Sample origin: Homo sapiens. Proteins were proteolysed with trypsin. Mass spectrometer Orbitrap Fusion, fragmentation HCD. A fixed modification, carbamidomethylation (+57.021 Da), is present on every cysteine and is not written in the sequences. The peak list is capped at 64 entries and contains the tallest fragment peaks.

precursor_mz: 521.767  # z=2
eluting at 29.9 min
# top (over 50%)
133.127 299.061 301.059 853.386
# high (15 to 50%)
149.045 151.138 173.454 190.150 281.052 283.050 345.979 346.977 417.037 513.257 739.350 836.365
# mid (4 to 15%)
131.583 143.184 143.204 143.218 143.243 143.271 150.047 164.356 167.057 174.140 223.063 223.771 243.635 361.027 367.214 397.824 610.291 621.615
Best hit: GK[Label:2H(4)]NENESEK[Label:2H(4)] - 99%
Modifications: a SILAC label on K2 and a SILAC label on K9
Formula: C40H59[2H]8N13O19
Calculated mass: 1041.5178 Da
Peak labels:
151.138 → y1
367.214 → y3
739.350 → y6
853.386 → y7
190.150 → b2
133.127 → y1-H2O
836.365 → y7-NH3
513.257 → precursor-NH3++